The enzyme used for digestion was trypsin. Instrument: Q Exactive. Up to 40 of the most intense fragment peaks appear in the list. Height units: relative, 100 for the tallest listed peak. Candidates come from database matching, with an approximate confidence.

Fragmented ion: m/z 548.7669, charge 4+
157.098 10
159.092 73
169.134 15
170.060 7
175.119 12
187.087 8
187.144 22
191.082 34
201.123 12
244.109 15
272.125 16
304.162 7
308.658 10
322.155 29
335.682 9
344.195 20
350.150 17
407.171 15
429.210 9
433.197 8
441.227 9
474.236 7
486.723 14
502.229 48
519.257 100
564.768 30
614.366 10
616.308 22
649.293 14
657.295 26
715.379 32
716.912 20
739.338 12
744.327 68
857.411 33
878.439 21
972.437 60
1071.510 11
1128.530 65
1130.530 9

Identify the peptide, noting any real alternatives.
KFENPVYWGVDLSSEHER
Match probability: 99%

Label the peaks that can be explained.
mz,ion
157.098,int. GV
159.092,W immonium
175.119,y1
201.123,int. LS
244.109,int. WG
272.125,int. GVD
304.162,y2
308.658,b5++
322.155,int. YW-CO
350.150,int. YW
407.171,int. YWG
429.210,y7++
474.236,int. NPVY
486.723,y8++
502.229,b4-NH3
519.257,b4
564.768,y10++
616.308,b5
649.293,y11-NH3++
657.295,y5
715.379,b6
739.338,y12++
744.327,y6
857.411,y7
878.439,b7
972.437,y8
1071.510,y9
1128.530,y10

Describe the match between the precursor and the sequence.
The calculated m/z equals 548.7656; accordingly, the error equals +2.3 ppm.

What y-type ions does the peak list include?
y1, y2, y5, y6, y7, y8, y9, y10 and y12.

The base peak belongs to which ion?
The annotation at m/z 519.257 is b4, which stands for the first 4 residues (KFEN), charge 1+.

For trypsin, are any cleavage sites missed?
The number of missed sites is 1: after K1.